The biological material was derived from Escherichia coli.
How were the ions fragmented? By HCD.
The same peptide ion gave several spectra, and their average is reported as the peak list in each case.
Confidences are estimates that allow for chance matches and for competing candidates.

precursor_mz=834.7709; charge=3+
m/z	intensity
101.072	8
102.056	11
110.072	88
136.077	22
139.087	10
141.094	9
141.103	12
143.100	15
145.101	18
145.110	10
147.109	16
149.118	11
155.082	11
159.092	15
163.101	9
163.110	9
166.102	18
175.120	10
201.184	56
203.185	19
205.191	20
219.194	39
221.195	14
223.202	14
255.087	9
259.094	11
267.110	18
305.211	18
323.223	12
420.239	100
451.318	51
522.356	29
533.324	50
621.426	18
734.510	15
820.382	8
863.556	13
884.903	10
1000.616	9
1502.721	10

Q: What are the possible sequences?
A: [iTRAQ8plex]-DIPGFC[Carbamidomethyl]TFMEHELVAK[iTRAQ8plex]
Confidence: 0.99

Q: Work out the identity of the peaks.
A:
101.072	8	?
102.056	11	Imm-E
110.072	88	Imm-H
136.077	22	?
139.087	10	?
141.094	9	?
141.103	12	?
143.100	15	?
145.101	18	?
145.110	10	?
147.109	16	?
149.118	11	?
155.082	11	PG internal
159.092	15	?
163.101	9	?
163.110	9	?
166.102	18	?
175.120	10	?
201.184	56	?
203.185	19	?
205.191	20	?
219.194	39	?
221.195	14	?
223.202	14	?
255.087	9	?
259.094	11	?
267.110	18	EH internal
305.211	18	intact tag
323.223	12	?
420.239	100	b1
451.318	51	y1
522.356	29	y2
533.324	50	b2
621.426	18	y3
734.510	15	y4
820.382	8	b11^2+
863.556	13	y5
884.903	10	b12^2+
1000.616	9	y6
1502.721	10	?

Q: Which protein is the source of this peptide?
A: Sulfur carrier protein TusA (tusA, P0A890), residues 51 to 66.